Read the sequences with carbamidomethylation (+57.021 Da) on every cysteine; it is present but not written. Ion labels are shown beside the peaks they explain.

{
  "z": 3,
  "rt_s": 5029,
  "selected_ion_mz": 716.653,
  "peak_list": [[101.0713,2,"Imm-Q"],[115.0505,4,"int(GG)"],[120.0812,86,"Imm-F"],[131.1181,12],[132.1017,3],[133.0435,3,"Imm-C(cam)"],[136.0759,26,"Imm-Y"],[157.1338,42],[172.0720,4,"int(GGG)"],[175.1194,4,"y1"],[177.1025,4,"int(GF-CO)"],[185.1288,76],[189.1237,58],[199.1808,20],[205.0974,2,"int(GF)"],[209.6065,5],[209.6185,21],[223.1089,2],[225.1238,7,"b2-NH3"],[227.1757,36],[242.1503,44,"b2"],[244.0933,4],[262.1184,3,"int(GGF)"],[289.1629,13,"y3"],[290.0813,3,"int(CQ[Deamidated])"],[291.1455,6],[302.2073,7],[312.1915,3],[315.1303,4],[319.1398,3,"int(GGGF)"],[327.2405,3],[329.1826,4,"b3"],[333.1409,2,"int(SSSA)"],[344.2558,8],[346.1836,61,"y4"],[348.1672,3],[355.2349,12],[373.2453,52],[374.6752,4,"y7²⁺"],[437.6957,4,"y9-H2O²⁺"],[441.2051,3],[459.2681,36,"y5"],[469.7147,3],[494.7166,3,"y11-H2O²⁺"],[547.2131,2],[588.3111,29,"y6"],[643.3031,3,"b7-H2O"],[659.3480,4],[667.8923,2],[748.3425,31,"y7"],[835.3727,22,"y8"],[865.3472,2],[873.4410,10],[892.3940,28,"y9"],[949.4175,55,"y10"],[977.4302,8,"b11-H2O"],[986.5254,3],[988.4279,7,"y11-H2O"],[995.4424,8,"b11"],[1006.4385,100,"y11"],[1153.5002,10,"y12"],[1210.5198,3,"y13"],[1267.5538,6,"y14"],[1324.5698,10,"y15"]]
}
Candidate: LQSSSASYGGGFGGGSCQ[Deamidated]LGGGR
Assignment confidence: secure
Chemical formula: C87H134N28O34S; Theoretical neutral mass: 2146.9338 Da; Cleavages seen: 16 of 22; Source protein: Keratin, type I cytoskeletal 13 (KRT13, P13646); Location: 5-27; Precursor neutral mass: 2146.937 Da; Residues the ladder does not order: L1-Q2, S4-Y8

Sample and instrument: The material is from Homo sapiens. The sample: material: stimulated saliva; extract: LysC and trypsin digest; method: nano-LC C18 reversed phase, Q Exactive HF, top12 DDA HCD. Peptides were produced with trypsin as the protease. The experiment used HCD for fragmentation.